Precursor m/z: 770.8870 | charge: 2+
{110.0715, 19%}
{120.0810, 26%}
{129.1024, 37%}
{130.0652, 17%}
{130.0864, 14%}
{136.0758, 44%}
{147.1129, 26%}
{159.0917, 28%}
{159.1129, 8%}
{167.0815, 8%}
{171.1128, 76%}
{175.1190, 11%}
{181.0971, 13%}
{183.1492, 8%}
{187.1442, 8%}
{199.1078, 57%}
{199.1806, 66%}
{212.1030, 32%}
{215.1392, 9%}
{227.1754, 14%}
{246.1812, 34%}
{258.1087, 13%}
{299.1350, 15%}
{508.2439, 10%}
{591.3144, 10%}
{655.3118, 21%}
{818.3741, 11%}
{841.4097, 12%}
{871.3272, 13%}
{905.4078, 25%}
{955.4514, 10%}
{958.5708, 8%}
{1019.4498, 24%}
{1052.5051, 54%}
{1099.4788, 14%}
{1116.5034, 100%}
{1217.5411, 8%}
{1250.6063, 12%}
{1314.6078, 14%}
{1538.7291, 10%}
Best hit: LIPTPNSYFM(+15.99)DVK, 99%
Monoisotopic mass: 1539.7643 Da
Precursor error: -3.2 ppm
Bond coverage: 10 of 12
Labelled peaks: y9+ = 1116.5034; internal PT-CO = 171.1128; a2+ = 199.1806; internal PT = 199.1078; y9-CH4SO+ = 1052.5051; Imm-Y = 136.0758; y1-H2O+ = 129.1024; y2+ = 246.1812; internal PN = 212.1030; y1+ = 147.1129; Imm-F = 120.0810; y7+ = 905.4078; y8+ = 1019.4498; y5+ = 655.3118; internal PNS = 299.1350; b2+ = 227.1754; y1-NH3+ = 130.0864; y9-NH3+ = 1099.4788; y11+ = 1314.6078; internal PT-H2O = 181.0971; y7-CH4SO+ = 841.4097; y11-CH4SO+ = 1250.6063; y6+ = 818.3741; y4+ = 508.2439; y8-CH4SO+ = 955.4514; y5-CH4SO+ = 591.3144; y10+ = 1217.5411

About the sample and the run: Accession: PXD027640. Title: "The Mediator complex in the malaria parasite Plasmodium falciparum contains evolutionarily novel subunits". Sample: Plasmodium falciparum 3D7. Experimental condition: strain: 3D7; genotype: PfMed31 HA-tagged; treatment: bait: PfMed31-HA. Enzyme used for proteolysis: trypsin. Measurements were performed with Q Exactive as the instrument.